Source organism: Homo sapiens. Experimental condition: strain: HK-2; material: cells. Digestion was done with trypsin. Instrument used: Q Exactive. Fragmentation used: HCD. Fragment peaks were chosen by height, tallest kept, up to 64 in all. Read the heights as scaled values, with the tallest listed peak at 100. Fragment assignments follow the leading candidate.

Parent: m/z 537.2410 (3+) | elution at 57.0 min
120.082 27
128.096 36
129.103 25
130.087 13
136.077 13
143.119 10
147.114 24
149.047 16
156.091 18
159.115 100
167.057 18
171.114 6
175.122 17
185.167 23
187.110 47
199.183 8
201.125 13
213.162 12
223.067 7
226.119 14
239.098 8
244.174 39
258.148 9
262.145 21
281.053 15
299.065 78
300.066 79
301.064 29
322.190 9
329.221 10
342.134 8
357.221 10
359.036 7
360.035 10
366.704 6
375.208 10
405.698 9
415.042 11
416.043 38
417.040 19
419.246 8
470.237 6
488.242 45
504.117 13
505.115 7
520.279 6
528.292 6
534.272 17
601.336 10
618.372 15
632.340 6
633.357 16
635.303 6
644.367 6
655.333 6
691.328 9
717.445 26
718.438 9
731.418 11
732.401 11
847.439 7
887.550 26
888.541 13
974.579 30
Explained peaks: 175.12 y1 +R, 419.25 y3 +ML, 534.27 y4 +D, 732.40 y6 +VV, 366.70 y6 2+, 847.44 y7 +D
Leading candidate: ATDC(+57.02)EGEDVVDMLR
Est. probability: 0.90
Other candidates: n/a
Elemental formula: C63H104N18O27S2 | Monoisotopic mass: 1608.6760 Da | Precursor error: +15.6 ppm | Share of listed intensity explained: 6% | Cleavages seen: 5 of 13 | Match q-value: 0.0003 | Protein match: Hexokinase HKDC1 (HKDC1, Q2TB90) | Protein positions: 624-637 | Species: Homo sapiens